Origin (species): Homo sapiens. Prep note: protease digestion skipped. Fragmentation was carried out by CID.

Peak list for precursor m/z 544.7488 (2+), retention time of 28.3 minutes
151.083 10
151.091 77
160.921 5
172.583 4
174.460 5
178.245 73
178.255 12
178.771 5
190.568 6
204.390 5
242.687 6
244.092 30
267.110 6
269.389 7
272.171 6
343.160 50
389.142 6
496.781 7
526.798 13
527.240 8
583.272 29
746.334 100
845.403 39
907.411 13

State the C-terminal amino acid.
That is tyrosine (Y).

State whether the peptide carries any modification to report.
Nope.

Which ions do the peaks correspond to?
y5 583.27 | y6 +Y 746.33 | y7 +V 845.40 | b2 +NE 244.09 | b3 +V 343.16 | b8 907.41

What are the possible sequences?
NEVYGKESY
Posterior probability: 0.99
Alternatives: -

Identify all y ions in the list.
y5, y6 and y7.

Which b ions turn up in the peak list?
b2, b3 and b8.

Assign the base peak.
Identity of m/z 746.334: y6 - the last 6 residues (YGKESY), charge 1+.

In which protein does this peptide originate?
Adhesion G-protein coupled receptor G6 (ADGRG6, Q86SQ4), residues 996 to 1004.